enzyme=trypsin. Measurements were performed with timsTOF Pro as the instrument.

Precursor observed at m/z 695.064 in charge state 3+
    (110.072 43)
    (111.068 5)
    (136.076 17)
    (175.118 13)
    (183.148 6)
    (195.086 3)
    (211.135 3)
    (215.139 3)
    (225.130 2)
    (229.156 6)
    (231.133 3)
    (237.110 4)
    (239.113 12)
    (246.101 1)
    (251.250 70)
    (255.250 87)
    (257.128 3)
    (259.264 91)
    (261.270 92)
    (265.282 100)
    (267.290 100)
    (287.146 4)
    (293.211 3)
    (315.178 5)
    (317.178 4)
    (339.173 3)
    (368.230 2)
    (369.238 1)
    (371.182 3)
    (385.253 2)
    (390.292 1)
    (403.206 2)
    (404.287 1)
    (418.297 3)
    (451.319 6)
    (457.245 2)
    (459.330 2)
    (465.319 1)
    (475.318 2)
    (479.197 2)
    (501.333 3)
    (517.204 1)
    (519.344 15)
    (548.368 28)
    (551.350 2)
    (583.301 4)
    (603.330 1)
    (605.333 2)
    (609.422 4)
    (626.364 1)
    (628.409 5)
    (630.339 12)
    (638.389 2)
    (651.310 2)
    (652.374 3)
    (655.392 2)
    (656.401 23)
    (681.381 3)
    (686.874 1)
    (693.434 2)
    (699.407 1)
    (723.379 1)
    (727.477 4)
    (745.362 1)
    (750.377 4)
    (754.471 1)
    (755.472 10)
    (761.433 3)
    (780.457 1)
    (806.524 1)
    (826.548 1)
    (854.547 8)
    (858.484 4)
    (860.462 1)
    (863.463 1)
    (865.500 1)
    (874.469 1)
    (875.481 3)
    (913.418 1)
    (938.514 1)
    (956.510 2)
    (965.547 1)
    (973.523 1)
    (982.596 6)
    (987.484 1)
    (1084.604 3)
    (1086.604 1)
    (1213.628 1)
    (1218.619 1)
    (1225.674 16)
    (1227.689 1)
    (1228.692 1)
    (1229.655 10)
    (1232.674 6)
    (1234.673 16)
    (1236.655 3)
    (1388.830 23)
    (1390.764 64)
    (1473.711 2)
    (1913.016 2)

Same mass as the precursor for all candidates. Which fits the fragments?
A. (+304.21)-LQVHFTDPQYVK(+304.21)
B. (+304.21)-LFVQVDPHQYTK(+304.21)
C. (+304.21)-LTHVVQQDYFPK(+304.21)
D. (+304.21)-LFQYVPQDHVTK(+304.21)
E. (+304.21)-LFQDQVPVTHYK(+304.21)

Option: C; peptide: (+304.21)-LTHVVQQDYFPK(+304.21). b and y ions that find a matching peak: 2 for A, 2 for B, 11 for C, 5 for D and 4 for E.

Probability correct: 99%
Assignments:
m/z 110.07: H immonium
m/z 548.37: y2
m/z 656.40: b3
m/z 136.08: Y immonium
m/z 1225.67: b8
m/z 519.34: b2
m/z 1229.66: y7
m/z 755.47: b4
m/z 854.55: b5
m/z 982.60: b6
m/z 451.32: y1
m/z 628.41: a3
m/z 727.48: a4
m/z 418.30: b1
m/z 501.33: b2-H2O
m/z 638.39: b3-H2O
m/z 956.51: y5-NH3
m/z 973.52: y5
m/z 369.24: b4-H2O++
m/z 826.55: a5